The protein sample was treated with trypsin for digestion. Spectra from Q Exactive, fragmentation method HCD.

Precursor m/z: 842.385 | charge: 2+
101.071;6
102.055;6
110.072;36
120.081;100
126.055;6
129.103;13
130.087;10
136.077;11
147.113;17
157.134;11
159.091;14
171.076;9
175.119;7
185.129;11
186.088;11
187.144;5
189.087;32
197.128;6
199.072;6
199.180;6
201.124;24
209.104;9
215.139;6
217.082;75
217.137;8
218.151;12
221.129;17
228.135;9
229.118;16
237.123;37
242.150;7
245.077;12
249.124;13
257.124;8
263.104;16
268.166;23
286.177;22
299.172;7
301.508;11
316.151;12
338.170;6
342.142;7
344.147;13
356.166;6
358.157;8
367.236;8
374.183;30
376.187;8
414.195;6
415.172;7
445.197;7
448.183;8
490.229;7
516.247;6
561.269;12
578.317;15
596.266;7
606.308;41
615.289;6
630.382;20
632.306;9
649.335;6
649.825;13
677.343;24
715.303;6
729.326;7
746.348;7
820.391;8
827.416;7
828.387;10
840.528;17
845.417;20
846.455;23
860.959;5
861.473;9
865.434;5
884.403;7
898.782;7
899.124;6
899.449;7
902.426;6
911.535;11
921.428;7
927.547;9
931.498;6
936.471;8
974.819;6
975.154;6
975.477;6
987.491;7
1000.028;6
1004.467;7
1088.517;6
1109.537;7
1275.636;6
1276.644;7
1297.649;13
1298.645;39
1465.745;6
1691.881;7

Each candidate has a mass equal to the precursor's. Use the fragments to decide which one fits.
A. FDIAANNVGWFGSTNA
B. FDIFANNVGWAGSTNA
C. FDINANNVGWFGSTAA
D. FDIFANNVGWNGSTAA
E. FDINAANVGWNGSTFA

E
Looking at matched b and y ions, we get 8 for A, 2 for B, 4 for C, 2 for D and 12 for E.

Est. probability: 0.90
Annotated peaks:
immonium F 120.08
immonium W 159.09
y2 237.12
internal NAA 257.12
b2 263.10
internal INA 299.17
y3 338.17
b3 376.19
internal GWNG 415.17
b4 490.23
b5 561.27
y6 596.27
b6 632.31
b7-NH3 729.33
b7 746.35
b8-H2O 827.42
b8-NH3 828.39
b8 845.42
b9 902.43
b10 1088.52